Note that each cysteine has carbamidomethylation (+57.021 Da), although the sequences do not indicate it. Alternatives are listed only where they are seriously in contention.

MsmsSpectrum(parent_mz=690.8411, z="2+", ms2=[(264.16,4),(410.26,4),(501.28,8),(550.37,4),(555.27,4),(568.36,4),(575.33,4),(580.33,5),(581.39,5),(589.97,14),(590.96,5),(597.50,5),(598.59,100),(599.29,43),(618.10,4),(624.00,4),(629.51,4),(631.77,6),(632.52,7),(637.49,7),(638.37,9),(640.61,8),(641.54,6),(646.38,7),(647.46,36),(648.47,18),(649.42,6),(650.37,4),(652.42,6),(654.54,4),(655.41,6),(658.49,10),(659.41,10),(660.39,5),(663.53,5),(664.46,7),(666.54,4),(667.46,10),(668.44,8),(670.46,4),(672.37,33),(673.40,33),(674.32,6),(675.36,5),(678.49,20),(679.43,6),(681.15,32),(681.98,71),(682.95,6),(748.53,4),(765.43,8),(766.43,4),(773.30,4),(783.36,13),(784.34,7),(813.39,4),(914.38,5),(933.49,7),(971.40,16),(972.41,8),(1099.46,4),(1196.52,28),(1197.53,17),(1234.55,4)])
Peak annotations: 501.28 -> y4, 813.39 -> y7, 914.38 -> y8, 971.40 -> y9, 1099.46 -> y10, 1196.52 -> y11, 599.29 -> y11++, 647.46 -> y12++, 410.26 -> b4, 568.36 -> b6, 783.36 -> b8, 1234.55 -> b12, 580.33 -> y5-H2O, 581.39 -> y5-NH3, 667.46 -> y6-H2O, 589.97 -> y11-H2O++, 638.37 -> y12-H2O++, 264.16 -> b3-H2O, 678.49 -> b7-H2O, 765.43 -> b8-H2O, 681.98 -> parent-H2O++, 784.34 -> b8 iso1, 972.41 -> y9 iso1, 1197.53 -> y11 iso1
Top candidate: SPPQGTQSPPQEK
ID confidence: 99%
Could also be: none
Molecular formula: C58H93N17O22; Calculated monoisotopic mass: 1379.6681 Da; Neutral mass: 1379.668 Da; Order taken from the database: Q7-S8, P10-E12

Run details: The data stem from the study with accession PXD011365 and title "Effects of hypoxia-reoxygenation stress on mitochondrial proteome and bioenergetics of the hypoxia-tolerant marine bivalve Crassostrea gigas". Source species: Magallana gigas. Conditions of this sample: material: gill mitochondria; extract: phosphoprotein-enriched mitochondrial proteins. The proteins had been digested by trypsin. Fragment m/z values are accurate only to about 0.5.